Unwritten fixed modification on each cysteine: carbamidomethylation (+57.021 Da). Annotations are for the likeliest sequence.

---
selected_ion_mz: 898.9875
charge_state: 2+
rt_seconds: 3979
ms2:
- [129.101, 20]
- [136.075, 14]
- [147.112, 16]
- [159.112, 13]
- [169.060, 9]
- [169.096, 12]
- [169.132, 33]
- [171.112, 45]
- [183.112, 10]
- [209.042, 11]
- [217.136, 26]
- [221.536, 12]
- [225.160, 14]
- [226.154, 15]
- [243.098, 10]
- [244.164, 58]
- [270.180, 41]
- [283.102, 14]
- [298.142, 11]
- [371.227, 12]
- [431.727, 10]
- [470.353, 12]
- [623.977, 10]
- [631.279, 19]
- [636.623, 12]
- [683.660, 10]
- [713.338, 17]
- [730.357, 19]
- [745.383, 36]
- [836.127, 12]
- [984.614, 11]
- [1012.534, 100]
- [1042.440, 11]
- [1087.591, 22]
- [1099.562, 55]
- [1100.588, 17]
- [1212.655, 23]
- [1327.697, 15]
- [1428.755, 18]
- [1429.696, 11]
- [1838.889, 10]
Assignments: b(2)+ at 171.112, b(3)+ at 270.180, int. AVVT at 371.227, y(7)+ at 745.383, y(10)+ at 1012.534, y(11)+ at 1099.562, y(12)+ at 1212.655, y(13)+ at 1327.697, y(14)+ at 1428.755
Assignment: VAVVTDLSPAVPSVEASR - 0.90
Modifications: none; Chemical formula: C78H133N21O27; Theoretical neutral mass: 1795.9680 Da; Precursor error: -4.2 ppm; From protein: histidine kinase (NITMOv2_3002, A0A0K2GFP7); Position in protein: 539-556; Residues whose order the peaks leave open: V1-A2, P9-V11, P12-R18

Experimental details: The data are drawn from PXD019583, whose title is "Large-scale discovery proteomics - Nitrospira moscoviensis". Origin (species): Nitrospira moscoviensis. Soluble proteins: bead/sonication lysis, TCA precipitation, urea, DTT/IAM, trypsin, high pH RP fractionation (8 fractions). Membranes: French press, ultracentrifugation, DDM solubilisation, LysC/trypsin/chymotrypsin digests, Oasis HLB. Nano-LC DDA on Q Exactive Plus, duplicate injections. Conditions of this sample: run type: fraction series; strain: M-1; genome: NZ_CP011801.1; material: cells; medium: NOB mineral salts medium with nitrite; setting: membrane bioreactor, steady state; extract: soluble protein fraction, high pH reversed-phase fractionated; fraction: high pH fraction 5. Digestion of the proteins employed trypsin.